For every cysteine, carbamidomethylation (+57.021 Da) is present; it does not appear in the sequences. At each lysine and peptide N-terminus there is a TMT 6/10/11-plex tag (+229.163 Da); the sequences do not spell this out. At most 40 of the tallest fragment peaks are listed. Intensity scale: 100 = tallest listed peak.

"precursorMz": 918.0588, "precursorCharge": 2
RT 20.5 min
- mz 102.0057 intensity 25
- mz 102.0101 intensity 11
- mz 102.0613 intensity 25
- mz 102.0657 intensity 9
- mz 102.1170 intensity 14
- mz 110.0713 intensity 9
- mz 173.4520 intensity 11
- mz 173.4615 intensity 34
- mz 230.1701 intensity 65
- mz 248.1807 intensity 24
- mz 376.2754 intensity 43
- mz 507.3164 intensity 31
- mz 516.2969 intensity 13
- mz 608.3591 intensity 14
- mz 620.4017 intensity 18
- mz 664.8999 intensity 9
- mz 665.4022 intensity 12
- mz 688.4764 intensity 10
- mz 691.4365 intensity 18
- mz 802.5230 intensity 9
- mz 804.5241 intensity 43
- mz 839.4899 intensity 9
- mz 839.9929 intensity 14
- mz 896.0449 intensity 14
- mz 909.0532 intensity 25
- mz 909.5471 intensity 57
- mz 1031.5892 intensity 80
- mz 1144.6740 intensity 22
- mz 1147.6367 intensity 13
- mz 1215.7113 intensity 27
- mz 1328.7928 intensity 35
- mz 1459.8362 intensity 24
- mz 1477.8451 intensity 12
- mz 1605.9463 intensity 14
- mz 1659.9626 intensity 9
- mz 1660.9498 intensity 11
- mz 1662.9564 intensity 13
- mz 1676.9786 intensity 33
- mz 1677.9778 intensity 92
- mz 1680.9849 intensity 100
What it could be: {"TKNNDIALMK": "almost certain, 99%"}
Molecular formula: C72[13C]12H146N17[15N]3O22S; Monoisotopic mass: 1834.0955 Da; Error: +4.1 ppm; Intensity explained: 54%; Cleavages seen: 7 of 9; Protein: Transmembrane protease serine 2 (TMPRSS2, O15393); Species: Homo sapiens; Measured neutral mass: 1834.103 Da; Stretches of unproven order: T1-K2, N4-D5
Fragment assignments:
- mz 102.0057 intensity 25 [unassigned]
- mz 102.0101 intensity 11 [unassigned]
- mz 102.0613 intensity 25 [unassigned]
- mz 102.0657 intensity 9 [unassigned]
- mz 102.1170 intensity 14 [unassigned]
- mz 110.0713 intensity 9 [unassigned]
- mz 173.4520 intensity 11 [unassigned]
- mz 173.4615 intensity 34 [unassigned]
- mz 230.1701 intensity 65 [whole tag]
- mz 248.1807 intensity 24 [unassigned]
- mz 376.2754 intensity 43 [y1]
- mz 507.3164 intensity 31 [y2]
- mz 516.2969 intensity 13 [b5++]
- mz 608.3591 intensity 14 [b7++]
- mz 620.4017 intensity 18 [y3]
- mz 664.8999 intensity 9 [b8++]
- mz 665.4022 intensity 12 [b8++ 13C]
- mz 688.4764 intensity 10 [b2]
- mz 691.4365 intensity 18 [y4]
- mz 802.5230 intensity 9 [b3]
- mz 804.5241 intensity 43 [y5]
- mz 839.4899 intensity 9 [unassigned]
- mz 839.9929 intensity 14 [unassigned]
- mz 896.0449 intensity 14 [unassigned]
- mz 909.0532 intensity 25 [parent-H2O++]
- mz 909.5471 intensity 57 [parent-NH3++]
- mz 1031.5892 intensity 80 [b5]
- mz 1144.6740 intensity 22 [b6]
- mz 1147.6367 intensity 13 [y8]
- mz 1215.7113 intensity 27 [b7]
- mz 1328.7928 intensity 35 [b8]
- mz 1459.8362 intensity 24 [b9]
- mz 1477.8451 intensity 12 [unassigned]
- mz 1605.9463 intensity 14 [unassigned]
- mz 1659.9626 intensity 9 [unassigned]
- mz 1660.9498 intensity 11 [unassigned]
- mz 1662.9564 intensity 13 [unassigned]
- mz 1676.9786 intensity 33 [unassigned]
- mz 1677.9778 intensity 92 [unassigned]
- mz 1680.9849 intensity 100 [unassigned]

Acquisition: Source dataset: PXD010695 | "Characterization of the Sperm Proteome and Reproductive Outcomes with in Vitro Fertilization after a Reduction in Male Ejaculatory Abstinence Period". Organism of origin: Homo sapiens. Conditions of this sample: material: sperm from semen; clinical group: normal. Protease used: trypsin. Note that the data were acquired on Orbitrap Fusion with HCD fragmentation.